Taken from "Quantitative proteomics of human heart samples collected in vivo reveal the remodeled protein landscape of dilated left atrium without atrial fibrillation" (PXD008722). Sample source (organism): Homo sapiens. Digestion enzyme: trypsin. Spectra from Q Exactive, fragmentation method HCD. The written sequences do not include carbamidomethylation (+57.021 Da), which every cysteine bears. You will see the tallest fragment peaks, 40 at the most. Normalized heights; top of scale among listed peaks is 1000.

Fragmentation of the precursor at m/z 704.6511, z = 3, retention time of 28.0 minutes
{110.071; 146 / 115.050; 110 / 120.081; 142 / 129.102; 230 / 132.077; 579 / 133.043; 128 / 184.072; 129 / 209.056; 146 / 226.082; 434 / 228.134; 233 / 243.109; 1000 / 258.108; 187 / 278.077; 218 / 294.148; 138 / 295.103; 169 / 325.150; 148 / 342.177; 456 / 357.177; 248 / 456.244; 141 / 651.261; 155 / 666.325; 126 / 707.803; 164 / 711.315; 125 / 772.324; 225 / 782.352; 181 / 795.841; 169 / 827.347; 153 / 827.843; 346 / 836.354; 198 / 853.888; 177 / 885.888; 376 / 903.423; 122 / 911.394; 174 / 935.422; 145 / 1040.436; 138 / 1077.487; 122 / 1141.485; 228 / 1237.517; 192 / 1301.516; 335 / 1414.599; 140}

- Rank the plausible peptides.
  NQVVQEICTEEACKEM(+15.99)K, probability 0.99

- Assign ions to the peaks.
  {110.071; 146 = unassigned / 115.050; 110 = unassigned / 120.081; 142 = unassigned / 129.102; 230 = y1-H2O / 132.077; 579 = unassigned / 133.043; 128 = C(cam) immonium / 184.072; 129 = unassigned / 209.056; 146 = unassigned / 226.082; 434 = b2-NH3 / 228.134; 233 = QV internal / 243.109; 1000 = b2 / 258.108; 187 = QE internal / 278.077; 218 = unassigned / 294.148; 138 = y2 / 295.103; 169 = unassigned / 325.150; 148 = b3-NH3 / 342.177; 456 = b3 / 357.177; 248 = VQE internal / 456.244; 141 = VVQE internal / 651.261; 155 = y10^2 / 666.325; 126 = unassigned / 707.803; 164 = y11^2 / 711.315; 125 = y5 / 772.324; 225 = y12^2 / 782.352; 181 = y6 / 795.841; 169 = unassigned / 827.347; 153 = y13-H2O^2 / 827.843; 346 = y13-NH3^2 / 836.354; 198 = y13^2 / 853.888; 177 = y14-CH4SO^2 / 885.888; 376 = y14^2 / 903.423; 122 = y15-CH4SO^2 / 911.394; 174 = y7 / 935.422; 145 = y15^2 / 1040.436; 138 = y8 / 1077.487; 122 = y9-CH4SO / 1141.485; 228 = y9 / 1237.517; 192 = y10-CH4SO / 1301.516; 335 = y10 / 1414.599; 140 = y11}

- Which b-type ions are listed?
  b2 and b3.

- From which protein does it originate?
  Collagen alpha-6(VI) chain (COL6A6, A6NMZ7), residues 604 to 620.

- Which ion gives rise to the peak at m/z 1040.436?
  m/z 1040.436 is labelled y8, which refers to the last 8 residues (EEACKEMK), charge 1+.

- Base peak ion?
  The ion observed at m/z 243.109 is b2. It represents the first 2 residues (NQ), charge 1+.